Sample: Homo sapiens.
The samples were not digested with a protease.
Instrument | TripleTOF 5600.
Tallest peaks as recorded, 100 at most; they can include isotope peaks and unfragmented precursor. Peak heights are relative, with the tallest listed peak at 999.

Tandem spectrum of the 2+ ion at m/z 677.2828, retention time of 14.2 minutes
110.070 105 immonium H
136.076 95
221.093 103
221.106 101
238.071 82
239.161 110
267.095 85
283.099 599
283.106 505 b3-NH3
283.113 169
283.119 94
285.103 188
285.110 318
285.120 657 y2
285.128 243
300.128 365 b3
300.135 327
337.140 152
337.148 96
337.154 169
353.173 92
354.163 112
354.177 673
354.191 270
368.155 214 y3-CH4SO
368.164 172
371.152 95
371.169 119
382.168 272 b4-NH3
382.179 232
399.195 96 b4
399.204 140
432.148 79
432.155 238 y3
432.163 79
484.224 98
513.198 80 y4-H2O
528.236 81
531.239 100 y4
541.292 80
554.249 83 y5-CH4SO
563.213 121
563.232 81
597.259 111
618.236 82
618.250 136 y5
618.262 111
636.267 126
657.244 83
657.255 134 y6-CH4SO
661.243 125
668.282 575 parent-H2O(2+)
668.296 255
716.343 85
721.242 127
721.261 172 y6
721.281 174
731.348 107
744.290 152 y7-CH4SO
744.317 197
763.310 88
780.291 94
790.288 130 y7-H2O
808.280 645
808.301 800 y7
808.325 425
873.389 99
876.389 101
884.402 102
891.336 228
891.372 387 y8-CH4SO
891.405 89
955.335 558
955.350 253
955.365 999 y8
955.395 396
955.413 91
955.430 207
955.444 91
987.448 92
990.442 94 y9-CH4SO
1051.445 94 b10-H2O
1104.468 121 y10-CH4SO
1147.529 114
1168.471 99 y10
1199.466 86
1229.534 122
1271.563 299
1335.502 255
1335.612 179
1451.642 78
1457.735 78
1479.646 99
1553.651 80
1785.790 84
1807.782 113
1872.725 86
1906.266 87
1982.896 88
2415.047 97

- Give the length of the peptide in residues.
  12 amino acid residues.

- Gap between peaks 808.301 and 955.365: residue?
  The residue matching the gap of 147.064 is phenylalanine (F), residue mass 147.068.

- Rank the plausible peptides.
  QGNVFSCSVM(ox)HE, probability 0.99

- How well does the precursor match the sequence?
  Error +1.6 ppm vs. calculated m/z 677.2817.